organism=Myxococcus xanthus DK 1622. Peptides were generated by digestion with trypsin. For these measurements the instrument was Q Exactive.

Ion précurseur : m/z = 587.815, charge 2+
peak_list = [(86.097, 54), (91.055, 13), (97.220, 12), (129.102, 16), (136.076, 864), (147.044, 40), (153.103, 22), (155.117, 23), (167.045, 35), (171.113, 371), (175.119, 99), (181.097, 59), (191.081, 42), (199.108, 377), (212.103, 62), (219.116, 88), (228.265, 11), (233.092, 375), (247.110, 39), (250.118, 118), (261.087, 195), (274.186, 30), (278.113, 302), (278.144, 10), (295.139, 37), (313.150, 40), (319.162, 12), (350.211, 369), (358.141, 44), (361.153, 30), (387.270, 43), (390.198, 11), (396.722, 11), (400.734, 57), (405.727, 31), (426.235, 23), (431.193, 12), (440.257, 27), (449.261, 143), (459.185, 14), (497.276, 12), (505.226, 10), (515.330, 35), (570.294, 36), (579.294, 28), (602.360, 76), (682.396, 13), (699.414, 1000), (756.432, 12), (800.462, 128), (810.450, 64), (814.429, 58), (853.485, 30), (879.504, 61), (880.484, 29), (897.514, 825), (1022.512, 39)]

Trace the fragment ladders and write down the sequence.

The precursor at m/z 587.815 with charge 2+ has a neutral mass of 1173.615 Da.

The y series goes from the C-terminus, and its starting value is water plus a proton (19.018):
y1 175.119: +156.101 = R
y2 274.186: +99.067 = V
y3 387.270: +113.084 = L/I
y4 515.330: +128.060 = Q
y5 602.360: +87.030 = S
y6 699.414: +97.054 = P
y7 800.462: +101.048 = T
y8 897.514: +97.052 = P
Spacing between the final y ion and MH+: 277.11 = perhaps N + Y (order unknown)

The steps fix <277.11>PTPSQLVR, where a mass stands for residues that they leave open. Each L may be isoleucine.

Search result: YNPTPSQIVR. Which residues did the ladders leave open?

The gap of 277.11 is YN, calculated 277.106.
Total: 1173.614 Da calculated, 1173.615 Da from the precursor.

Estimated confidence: firm
Assigned peaks: [(175.119, "y1"), (274.186, "y2"), (387.270, "y3"), (515.330, "y4"), (602.360, "y5"), (699.414, "y6"), (350.211, "y6++"), (800.462, "y7"), (400.734, "y7++"), (897.514, "y8"), (449.261, "y8++"), (278.113, "b2"), (879.504, "y8-H2O"), (880.484, "y8-NH3"), (440.257, "y8-H2O++"), (497.276, "y9-H2O++"), (261.087, "b2-NH3"), (358.141, "b3-NH3"), (459.185, "b4-NH3"), (250.118, "a2"), (579.294, "parent-NH3++"), (171.113, "int PT-CO"), (181.097, "int PT-H2O"), (199.108, "int PT"), (212.103, "int NP"), (295.139, "int NPT-H2O"), (313.150, "int NPT"), (426.235, "int PSQI"), (86.097, "imm L/I"), (136.076, "imm Y")]